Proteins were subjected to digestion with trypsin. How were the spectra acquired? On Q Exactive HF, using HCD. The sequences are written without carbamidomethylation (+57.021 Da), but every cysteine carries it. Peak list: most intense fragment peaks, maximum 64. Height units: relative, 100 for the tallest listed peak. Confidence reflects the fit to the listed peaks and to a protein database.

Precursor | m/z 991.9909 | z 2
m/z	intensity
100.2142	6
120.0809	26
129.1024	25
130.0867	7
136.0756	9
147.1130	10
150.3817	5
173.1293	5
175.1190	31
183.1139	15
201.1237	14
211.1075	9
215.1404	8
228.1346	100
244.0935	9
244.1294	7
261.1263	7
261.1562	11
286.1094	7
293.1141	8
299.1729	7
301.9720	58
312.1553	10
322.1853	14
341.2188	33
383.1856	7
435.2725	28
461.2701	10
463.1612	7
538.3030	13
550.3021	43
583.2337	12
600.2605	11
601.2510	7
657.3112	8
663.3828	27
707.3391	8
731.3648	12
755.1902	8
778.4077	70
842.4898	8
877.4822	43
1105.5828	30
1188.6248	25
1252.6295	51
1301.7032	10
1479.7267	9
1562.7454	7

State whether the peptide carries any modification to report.
Yes, report oxidation on M8.

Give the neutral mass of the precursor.
Taking the proton mass 1.00728 off the m/z and then multiplying by 2 gives 1981.967 Da.

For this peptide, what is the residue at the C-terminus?
Arginine, written R.

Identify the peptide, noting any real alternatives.
LSESSNIM(ox)DLVDIDIFR (prob. 0.99)

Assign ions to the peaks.
120.0809: immonium F, 173.1293: a2+, 175.1190: y1+, 183.1139: b2-H2O+, 201.1237: b2+, 228.1346: internal NI, 261.1263: internal IM(ox), 312.1553: b3-H2O+, 322.1853: y2+, 435.2725: y3+, 550.3021: y4+, 600.2605: b6-H2O+, 601.2510: b6-NH3+, 663.3828: y5+, 731.3648: b7+, 778.4077: y6+, 877.4822: y7+, 1105.5828: y9+, 1188.6248: y10-CH4SO+, 1252.6295: y10+, 1301.7032: y11-CH4SO+, 1479.7267: y12+

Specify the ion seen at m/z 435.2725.
mz=435.2725; ion=y3+; description=the last 3 residues (IFR), charge 1+

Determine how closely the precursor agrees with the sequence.
Calculated m/z 991.9906 implies an error of +0.3 ppm.